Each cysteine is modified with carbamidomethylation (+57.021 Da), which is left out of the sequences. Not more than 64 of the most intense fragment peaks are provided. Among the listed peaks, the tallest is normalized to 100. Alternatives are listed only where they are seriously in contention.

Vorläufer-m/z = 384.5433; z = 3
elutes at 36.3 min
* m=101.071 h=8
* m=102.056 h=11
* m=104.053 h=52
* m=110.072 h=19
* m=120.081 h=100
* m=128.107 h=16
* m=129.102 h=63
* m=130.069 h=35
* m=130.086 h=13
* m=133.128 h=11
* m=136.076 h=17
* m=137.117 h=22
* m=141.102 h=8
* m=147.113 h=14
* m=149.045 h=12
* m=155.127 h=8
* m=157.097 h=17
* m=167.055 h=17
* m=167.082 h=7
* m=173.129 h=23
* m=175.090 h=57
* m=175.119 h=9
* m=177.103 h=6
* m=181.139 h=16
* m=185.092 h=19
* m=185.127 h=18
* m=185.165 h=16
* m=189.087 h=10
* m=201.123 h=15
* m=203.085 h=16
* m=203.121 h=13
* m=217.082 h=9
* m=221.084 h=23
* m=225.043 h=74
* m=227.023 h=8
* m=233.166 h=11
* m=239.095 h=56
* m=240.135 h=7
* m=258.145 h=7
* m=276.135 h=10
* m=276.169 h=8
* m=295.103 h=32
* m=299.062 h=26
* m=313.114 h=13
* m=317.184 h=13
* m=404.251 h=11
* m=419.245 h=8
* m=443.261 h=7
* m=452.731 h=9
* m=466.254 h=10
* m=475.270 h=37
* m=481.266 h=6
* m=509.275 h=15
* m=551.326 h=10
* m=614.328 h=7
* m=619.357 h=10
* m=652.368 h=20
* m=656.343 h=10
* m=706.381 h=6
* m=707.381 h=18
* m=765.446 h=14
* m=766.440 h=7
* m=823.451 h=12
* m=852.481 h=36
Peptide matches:
1. MAPSLTFKEK (firm)
Modified residues: none | Intensity explained: 42% | Taxon: Homo sapiens | Precursor neutral mass: 1150.608 Da | Order not fixed by the main ion series: M1-A2, K8-E9
Fragment matches:
102.056  E immonium
104.053  M immonium
120.081  F immonium
129.102  y1-H2O
130.069  y2-NH3++
130.086  y1-NH3
147.113  y1
175.090  a2
203.085  b2
258.145  y2-H2O
317.184  y8+++
404.251  y3
475.270  y8++
551.326  y4
652.368  y5
765.446  y6
852.481  y7

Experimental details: The biological material was derived from Homo sapiens. Conditions of this sample: extract: whole proteome; method: triplex SILAC (light/medium/heavy), basic reversed-phase fractionation, Q Exactive; silac mix: light DMSO, medium lenalidomide 1 uM, heavy lenalidomide 10 uM; fraction: 05. Digestion of the proteins employed trypsin. Precursors were fragmented using HCD.